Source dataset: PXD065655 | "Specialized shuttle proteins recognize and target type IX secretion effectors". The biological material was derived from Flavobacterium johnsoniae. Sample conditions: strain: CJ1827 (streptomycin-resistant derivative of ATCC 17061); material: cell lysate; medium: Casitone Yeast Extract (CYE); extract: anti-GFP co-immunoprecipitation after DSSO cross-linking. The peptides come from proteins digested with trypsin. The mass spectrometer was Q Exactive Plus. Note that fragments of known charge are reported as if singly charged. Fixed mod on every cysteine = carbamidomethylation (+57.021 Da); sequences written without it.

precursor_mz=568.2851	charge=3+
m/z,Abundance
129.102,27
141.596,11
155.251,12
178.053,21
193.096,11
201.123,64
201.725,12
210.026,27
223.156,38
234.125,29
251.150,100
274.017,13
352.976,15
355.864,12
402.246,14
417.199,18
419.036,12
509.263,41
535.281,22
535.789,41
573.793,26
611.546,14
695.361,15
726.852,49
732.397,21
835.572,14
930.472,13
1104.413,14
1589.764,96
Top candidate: LHIETTEM[Oxidation]SKDNIR
Conf.: 0.90
Also possible: none close
Modifications: oxidation on M8; Elemental formula: C70H119N21O26S; Monoisotopic mass: 1701.8356 Da; Mass error: -1.2 ppm; Explained intensity: 42%; Taxon: Flavobacterium johnsoniae; Order not fixed by the main ion series: I3-T6, E7-M8, S9-D11, N12-R14
Fragment assignments:
251.150,b2
1589.764,y13
726.852,y12++
223.156,a2
732.397,y6
695.361,b6
402.246,y3